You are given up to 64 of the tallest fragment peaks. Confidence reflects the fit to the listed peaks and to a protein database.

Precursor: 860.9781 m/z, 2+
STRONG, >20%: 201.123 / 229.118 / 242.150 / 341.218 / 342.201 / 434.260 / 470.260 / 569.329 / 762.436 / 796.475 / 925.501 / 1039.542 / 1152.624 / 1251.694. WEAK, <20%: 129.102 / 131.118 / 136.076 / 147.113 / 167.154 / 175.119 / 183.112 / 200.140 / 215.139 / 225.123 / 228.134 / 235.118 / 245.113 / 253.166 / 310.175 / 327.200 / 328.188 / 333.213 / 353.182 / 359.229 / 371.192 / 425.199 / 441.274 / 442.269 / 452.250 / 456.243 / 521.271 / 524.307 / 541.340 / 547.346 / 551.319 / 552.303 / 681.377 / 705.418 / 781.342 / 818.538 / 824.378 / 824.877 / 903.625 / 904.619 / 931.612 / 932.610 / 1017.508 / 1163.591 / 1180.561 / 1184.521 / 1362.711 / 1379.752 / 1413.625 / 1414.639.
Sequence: VEIQVINYGGTITSVK
Estimated probability: 99%
PTMs: none | Chemical formula: C77H129N19O25 | Calculated monoisotopic mass: 1719.9407 Da | Error: +0.5 ppm | Intensity explained: 72% | Cleavages seen: 12 of 15 | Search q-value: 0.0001 | Protein: Aldose 1-epimerase (PSYICH_LOCUS2134, A0A9P0CKM4) | Location: 44-59 | Organism: Psylliodes chrysocephalus | Measured neutral mass: 1719.942 Da
Matched peaks:
ion	m/z
y1-H2O	129.102
imm Y	136.076
y1	147.113
internal QV-CO	200.140
a2	201.123
internal TI	215.139
internal QV	228.134
b2	229.118
internal IQ	242.150
internal VIN	327.200
y3	333.213
internal IQV	341.218
b3	342.201
internal EIQ-H2O	353.182
internal EIQ	371.192
y4	434.260
b4-H2O	452.250
b4	470.260
y5	547.346
b5-H2O	551.319
b5-NH3	552.303
b5	569.329
y13-H2O²⁺	681.377
y7	705.418
y8	762.436
y9	925.501
y10	1039.542
y11	1152.624
y12	1251.694
y13	1379.752

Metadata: Sample source (organism): Psylliodes chrysocephalus. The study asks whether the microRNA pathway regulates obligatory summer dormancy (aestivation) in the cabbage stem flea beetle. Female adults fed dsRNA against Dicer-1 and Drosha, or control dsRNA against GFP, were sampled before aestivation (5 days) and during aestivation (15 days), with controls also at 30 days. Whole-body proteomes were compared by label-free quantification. The sample: material: whole body, adult females (pool of 4). The proteins underwent trypsin digestion. The peptide ions were fragmented by HCD; the mass spectrometer was Q Exactive.